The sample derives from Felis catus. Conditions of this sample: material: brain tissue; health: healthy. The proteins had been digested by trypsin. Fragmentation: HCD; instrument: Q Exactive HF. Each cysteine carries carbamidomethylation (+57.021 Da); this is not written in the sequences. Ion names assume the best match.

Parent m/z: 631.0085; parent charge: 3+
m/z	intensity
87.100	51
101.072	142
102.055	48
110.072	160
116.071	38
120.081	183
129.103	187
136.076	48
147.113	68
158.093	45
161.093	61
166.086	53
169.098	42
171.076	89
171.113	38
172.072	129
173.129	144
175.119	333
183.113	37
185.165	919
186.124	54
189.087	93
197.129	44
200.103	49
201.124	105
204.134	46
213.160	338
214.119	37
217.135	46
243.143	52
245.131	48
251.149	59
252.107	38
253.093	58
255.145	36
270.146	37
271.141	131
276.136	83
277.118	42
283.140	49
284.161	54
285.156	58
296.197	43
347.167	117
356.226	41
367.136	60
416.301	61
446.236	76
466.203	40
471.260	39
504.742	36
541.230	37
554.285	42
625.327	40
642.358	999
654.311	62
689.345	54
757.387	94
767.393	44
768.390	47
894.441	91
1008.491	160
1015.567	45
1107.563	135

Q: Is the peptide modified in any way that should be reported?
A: No, none.

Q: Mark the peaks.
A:
110.072 immonium H
158.093 y1-NH3
161.093 int TS-CO
171.076 int TS-H2O
171.113 int IG
172.072 int GN
173.129 int VT-CO
175.119 y1
183.113 int VT-H2O
185.165 a2
186.124 int NV-CO
189.087 int TS
197.129 int PV
201.124 int VT
213.160 b2
214.119 int NV
252.107 int NH
253.093 int HD
271.141 int GNV
285.156 int IGN
296.197 b3-H2O
347.167 y3
367.136 int NHD
446.236 y4
466.203 int VNHD
504.742 y9++
554.285 y10++
625.327 b12++
642.358 y6
689.345 y13++
757.387 y7
894.441 y8
1008.491 y9
1107.563 y10

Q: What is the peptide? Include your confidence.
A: LVTSIGNVVNHDPVVGDR
Est. probability: 99%

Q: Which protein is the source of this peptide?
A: Alpha-1,4 glucan phosphorylase (PYGL, A0ABI7VWS2), residues 653 to 670.

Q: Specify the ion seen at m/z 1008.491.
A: At m/z 1008.491 the ion is y9, which denotes the last 9 residues (NHDPVVGDR), charge 1+.

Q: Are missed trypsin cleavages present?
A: No site was missed.